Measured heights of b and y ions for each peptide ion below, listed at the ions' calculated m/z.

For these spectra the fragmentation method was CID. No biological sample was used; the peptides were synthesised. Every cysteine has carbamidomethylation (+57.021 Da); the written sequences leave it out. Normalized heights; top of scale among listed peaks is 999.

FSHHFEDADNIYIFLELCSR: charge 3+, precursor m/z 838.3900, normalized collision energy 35
262.151 35 y2
268.136 2 y4 2+
372.167 24 b3
389.200 16 y6 2+
393.172 12 b6 2+
422.182 244 y3
486.204 45 b8 2+
509.226 32 b4
519.276 26 y8 2+
535.266 295 y4
543.717 75 b9 2+
600.739 112 b10 2+
600.808 112 y9 2+
656.294 58 b5
657.281 442 b11 2+
657.350 442 y10 2+
664.308 417 y5
714.371 92 y11 2+
738.813 317 b12 2+
777.392 365 y6
785.337 98 b6
795.355 999 b13 2+
807.403 224 y13 2+
864.917 34 y14 2+
868.889 611 b14 2+
900.363 37 b7
924.461 461 y7
925.431 790 b15 2+
929.438 50 y15 2+
971.401 57 b8
989.952 728 b16 2+
1037.545 257 y8
1046.494 772 b17 2+
1071.502 79 y17 2+
1086.427 67 b9
1126.510 335 b18 2+
1183.547 38 y19 2+
1200.470 257 b10
1200.608 257 y9
1313.555 84 b11
1313.692 84 y10
1427.735 9 y11
1476.618 20 b12
1589.702 23 b13

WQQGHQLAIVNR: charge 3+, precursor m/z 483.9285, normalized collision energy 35
145.085 9 y2 2+
175.119 103 y1
194.619 3 y3 2+
251.161 39 y4 2+
289.162 41 y2
315.145 179 b2
319.146 15 b5 2+
343.221 43 y6 2+
383.175 183 b6 2+
388.230 203 y3
407.251 38 y7 2+
439.717 210 b7 2+
443.204 53 b3
475.236 999 b8 2+
475.780 999 y8 2+
500.225 20 b4
501.314 339 y4
504.291 179 y9 2+
531.778 48 b9 2+
568.320 632 y10 2+
572.352 295 y5
581.312 21 b10 2+
632.349 165 y11 2+
637.284 65 b5
638.333 54 b11 2+
685.436 110 y6
765.343 70 b6
813.494 19 y7
878.427 15 b7
949.464 19 b8
950.553 10 y8
1062.548 3 b9

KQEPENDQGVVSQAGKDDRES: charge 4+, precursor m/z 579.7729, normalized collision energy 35
196.100 1 y3 2+
235.092 2 y2
242.132 3 b4 2+
250.452 1 y6 3+
257.161 21 b2
269.459 2 y7 3+
293.139 3 y8 3+
306.653 9 b5 2+
363.674 21 b6 2+
364.835 8 y10 3+
375.175 5 y6 2+
386.203 240 b3
391.194 10 y3
397.858 13 y11 3+
403.686 19 y7 2+
430.881 72 y12 3+
439.204 24 y8 2+
449.888 23 y13 3+
483.256 11 b4
492.574 109 y14 3+
503.233 37 y9 2+
506.221 44 y4
513.728 84 b9 2+
546.749 238 y10 2+
568.931 54 y16 3+
604.290 23 b17 3+
611.945 8 y17 3+
612.299 122 b5
612.796 122 b11 2+
621.247 15 y5
642.633 9 b18 3+
645.818 195 y12 2+
656.312 21 b12 2+
674.329 999 y13 2+
687.310 28 y19 3+
694.666 5 b19 3+
720.342 11 b13 2+
726.342 82 b6
729.996 60 y20 3+
737.681 26 b20 3+
738.358 243 y14 2+
749.342 11 y6
755.860 8 b14 2+
784.371 7 b15 2+
795.871 127 y15 2+
806.364 21 y7
841.369 67 b7
848.418 2 b16 2+
852.893 27 y16 2+
877.401 7 y8
917.414 3 y17 2+
963.445 4 b18 2+
969.427 19 b8
1005.460 1 y9
1026.449 23 b9
1030.462 1 y19 2+
1092.492 2 y10
1094.491 1 y20 2+
1125.517 5 b10
1191.560 1 y11
1224.585 1 b11
1439.676 1 b13

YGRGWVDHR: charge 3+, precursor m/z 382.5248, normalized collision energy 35
156.593 58 y2 2+
175.119 52 y1
189.100 3 b3 2+
214.106 36 y3 2+
221.092 4 b2
263.640 34 y4 2+
310.651 49 b5 2+
312.178 259 y2
356.680 39 y5 2+
360.185 112 b6 2+
377.193 257 b3
385.191 1 y6 2+
417.698 75 b7 2+
427.205 176 y3
434.215 999 b4
463.241 22 y7 2+
486.228 45 b8 2+
491.752 83 y8 2+
526.273 47 y4
620.294 50 b5
712.353 1 y5
719.362 13 b6
769.374 1 y6
834.389 13 b7